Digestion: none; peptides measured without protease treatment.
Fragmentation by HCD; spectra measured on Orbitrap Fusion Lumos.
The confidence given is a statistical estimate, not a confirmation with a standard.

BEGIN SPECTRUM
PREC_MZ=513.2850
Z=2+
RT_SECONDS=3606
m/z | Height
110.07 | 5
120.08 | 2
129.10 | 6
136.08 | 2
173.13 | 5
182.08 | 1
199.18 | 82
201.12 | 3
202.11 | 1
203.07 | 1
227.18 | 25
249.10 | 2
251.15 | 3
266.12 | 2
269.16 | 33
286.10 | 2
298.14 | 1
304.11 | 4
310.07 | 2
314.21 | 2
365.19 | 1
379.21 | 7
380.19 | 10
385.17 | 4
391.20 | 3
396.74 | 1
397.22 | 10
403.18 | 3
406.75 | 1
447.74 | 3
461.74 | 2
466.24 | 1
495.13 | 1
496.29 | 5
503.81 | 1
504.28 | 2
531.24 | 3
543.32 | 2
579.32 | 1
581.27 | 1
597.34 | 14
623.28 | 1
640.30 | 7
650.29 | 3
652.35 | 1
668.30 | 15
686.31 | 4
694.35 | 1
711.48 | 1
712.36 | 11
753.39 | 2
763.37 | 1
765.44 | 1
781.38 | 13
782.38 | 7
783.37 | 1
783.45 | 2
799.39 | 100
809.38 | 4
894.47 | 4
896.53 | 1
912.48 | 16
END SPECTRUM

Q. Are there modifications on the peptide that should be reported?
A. None to report.

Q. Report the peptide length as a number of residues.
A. 9 residues long.

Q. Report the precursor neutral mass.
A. Using (m/z − 1.00728) × 2, the mass is 1024.555 Da.

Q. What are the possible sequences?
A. LLSDTVQHL [very strong]

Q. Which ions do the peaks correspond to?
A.
y7	799.39
a2	199.18
y2	269.16
b2	227.18
y8	912.48
y5	597.34
y7-H2O	781.38
y6	712.36
y3-NH3	380.19
y3	397.22
y3-H2O	379.21
y4	496.29
imm. H	110.07
LS-CO internal	173.13
b8	894.47
SDT internal	304.11
y7-H2O++	391.20
LS internal	201.12
y2-H2O	251.15
SDTV internal	403.18
b8++	447.74
precursor-H2O++	504.28
b3	314.21
SDT-H2O internal	286.10
QH internal	266.12
y6-H2O	694.35
SD internal	203.07
TVQH internal	466.24
y5-H2O	579.32
VQH internal	365.19

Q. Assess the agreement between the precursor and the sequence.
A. m/z (calc) = 513.2849; error = +0.1 ppm.

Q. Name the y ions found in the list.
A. y2, y3, y4, y5, y6, y7 and y8.

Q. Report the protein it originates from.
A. Signal transducer and activator of transcription 6 (STAT6, P42226), residues 56 to 64.